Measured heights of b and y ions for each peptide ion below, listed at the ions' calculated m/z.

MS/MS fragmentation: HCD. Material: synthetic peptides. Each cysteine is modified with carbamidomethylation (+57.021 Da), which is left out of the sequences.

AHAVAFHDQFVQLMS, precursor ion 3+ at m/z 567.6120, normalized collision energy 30
<pre>
[105.055 0.013] "b2^2"
[106.050 0.159] "y1"
[209.103 0.342] "b2"
[237.090 0.204] "y2"
[280.140 0.155] "b3"
[379.209 0.060] "b4"
[425.204 0.026] "b8^2"
[450.246 0.044] "b5"
[489.233 0.356] "b9^2"
[562.767 1.000] "b10^2"
[597.314 0.040] "b6"
[612.301 0.713] "b11^2"
[676.331 0.836] "b12^2"
[724.370 0.019] "y6"
[732.873 0.123] "b13^2"
[734.373 0.050] "b7"
[849.400 0.035] "b8"
[977.459 0.038] "b9"
[1124.527 0.070] "b10"
[1223.596 0.113] "b11"
[1351.654 0.035] "b12"
</pre>

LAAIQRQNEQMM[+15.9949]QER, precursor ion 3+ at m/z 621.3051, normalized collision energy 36
<pre>
[175.119 0.366] "y1"
[185.128 1.000] "b2"
[256.166 0.395] "b3"
[304.162 0.125] "y2"
[432.220 0.153] "y3"
[579.255 0.063] "y4"
[653.409 0.042] "b6"
[683.304 0.056] "y10^2"
[710.296 0.219] "y5"
[715.848 0.399] "b12^2"
[747.333 0.225] "y11^2"
[803.875 0.227] "y12^2"
[838.355 0.128] "y6"
[839.393 0.658] "y13^2"
[874.912 0.402] "y14^2"
[1209.499 0.041] "y9"
</pre>

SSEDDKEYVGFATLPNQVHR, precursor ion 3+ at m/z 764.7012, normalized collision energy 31
<pre>
[175.071 0.026] "b2"
[175.119 0.120] "y1"
[312.178 0.038] "y2"
[327.178 0.021] "y5^2"
[375.704 0.271] "y6^2"
[411.246 0.043] "y3"
[482.770 0.020] "y8^2"
[539.305 0.023] "y4"
[555.733 0.039] "b10^2"
[629.267 0.039] "b11^2"
[653.348 0.057] "y5"
[664.786 0.032] "b12^2"
[750.401 1.000] "y6"
[751.399 0.343] "y13^2"
[791.305 0.036] "b7"
[863.485 0.095] "y7"
[954.369 0.056] "b8"
[964.532 0.116] "y8"
[1053.437 0.115] "b9"
[1059.492 0.068] "b19^2"
[1059.516 0.068] "y18^2"
[1110.459 0.170] "b10"
[1239.659 0.044] "y11"
[1257.527 0.033] "b11"
[1429.612 0.030] "b13"
</pre>

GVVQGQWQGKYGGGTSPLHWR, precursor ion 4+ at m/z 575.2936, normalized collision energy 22
<pre>
[157.097 0.205] "b2"
[175.119 0.012] "y1"
[249.632 0.010] "y3^2"
[256.166 0.238] "b3"
[354.701 0.055] "y5^2"
[361.198 0.020] "y2"
[384.224 0.070] "b4"
[398.217 0.023] "y6^2"
[410.872 0.006] "y11^3"
[441.246 0.018] "b5"
[453.570 0.009] "y12^3"
[472.577 0.073] "y13^3"
[477.251 0.008] "y8^2"
[498.257 0.023] "y3"
[505.762 0.030] "y9^2"
[515.264 0.038] "y14^3"
[534.273 0.081] "y10^2"
[534.783 0.060] "b10^2"
[569.304 0.094] "b6"
[577.290 0.131] "y15^3"
[615.804 0.068] "y11^2"
[616.315 0.057] "b11^2"
[619.976 0.051] "y16^3"
[638.983 1.000] "y17^3"
[681.670 0.737] "y18^3"
[708.394 0.081] "y5"
[708.685 0.017] "b20^3"
[714.692 0.551] "y19^3"
[772.392 0.009] "y14^2"
[795.426 0.019] "y6"
[865.432 0.041] "y15^2"
[883.442 0.009] "b8"
[957.972 0.035] "y17^2"
[1067.538 0.007] "y10"
</pre>

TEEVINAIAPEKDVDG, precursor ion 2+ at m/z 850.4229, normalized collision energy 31
<pre>
[191.066 0.096] "y2"
[231.098 0.606] "b2"
[290.135 0.023] "y3"
[360.140 1.000] "b3"
[459.209 0.616] "b4"
[472.240 0.018] "y9^2"
[533.257 0.209] "y5"
[572.293 0.119] "b5"
[662.299 0.020] "y6"
[686.336 0.047] "b6"
[705.859 0.018] "b13^2"
[757.373 0.253] "b7"
[759.352 0.949] "y7"
[830.389 0.635] "y8"
[870.457 0.038] "b8"
[941.494 0.036] "b9"
[943.473 0.188] "y9"
[1014.510 0.103] "y10"
[1128.553 0.253] "y11"
[1167.589 0.028] "b11"
[1241.637 0.167] "y12"
[1340.706 0.031] "y13"
[1410.711 0.048] "b13"
[1469.748 0.031] "y14"
</pre>

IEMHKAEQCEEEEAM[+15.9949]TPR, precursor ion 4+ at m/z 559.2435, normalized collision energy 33
<pre>
[136.589 0.044] "y2^2"
[175.119 0.221] "y1"
[187.113 0.012] "y3^2"
[243.134 0.464] "b2"
[260.631 0.117] "y4^2"
[272.172 0.642] "y2"
[296.150 0.128] "y5^2"
[373.219 0.853] "y3"
[420.208 0.030] "b7^2"
[484.237 0.102] "b8^2"
[511.233 0.118] "b4"
[520.255 1.000] "y4"
[564.252 0.201] "b9^2"
[572.240 0.085] "b14^3"
[591.292 0.627] "y5"
[628.774 0.323] "b10^2"
[639.328 0.124] "b5"
[693.295 0.527] "b11^2"
[710.365 0.081] "b6"
[720.334 0.266] "y6"
[757.816 0.510] "b12^2"
[822.337 0.343] "b13^2"
[839.408 0.129] "b7"
[849.377 0.174] "y7"
[857.856 0.080] "b14^2"
[967.467 0.124] "b8"
[978.420 0.027] "y8"
[1127.497 0.045] "b9"
[1256.540 0.053] "b10"
[1385.582 0.036] "b11"
</pre>

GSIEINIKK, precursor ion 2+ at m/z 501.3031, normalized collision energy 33
<pre>
[145.061 0.172] "b2"
[147.113 0.245] "y1"
[258.145 0.105] "b3"
[275.208 0.446] "y2"
[308.213 0.012] "y5^2"
[372.734 0.041] "y6^2"
[387.187 0.142] "b4"
[388.292 0.139] "y3"
[428.250 0.003] "b8^2"
[429.276 0.300] "y7^2"
[472.792 0.099] "y8^2"
[500.271 0.020] "b5"
[502.335 0.335] "y4"
[614.314 0.015] "b6"
[615.419 0.626] "y5"
[744.461 1.000] "y6"
[855.493 0.002] "b8"
[857.545 0.180] "y7"
[944.578 0.004] "y8"
</pre>

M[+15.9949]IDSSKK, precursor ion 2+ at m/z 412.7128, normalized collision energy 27
<pre>
[147.113 0.907] "y1"
[261.127 0.126] "b2"
[275.208 0.054] "y2"
[449.272 0.256] "y4"
[564.299 1.000] "y5"
[677.383 0.293] "y6"
</pre>

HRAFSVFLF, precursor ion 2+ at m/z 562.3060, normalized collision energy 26
<pre>
[166.086 0.266] "y1"
[279.170 0.304] "y2"
[300.156 0.014] "b5^2"
[349.690 0.123] "b6^2"
[423.224 0.991] "b7^2"
[426.239 0.043] "y3"
[479.767 0.836] "b8^2"
[512.273 0.037] "b4"
[599.305 0.023] "b5"
[698.373 0.368] "b6"
[845.442 1.000] "b7"
[958.526 0.239] "b8"
</pre>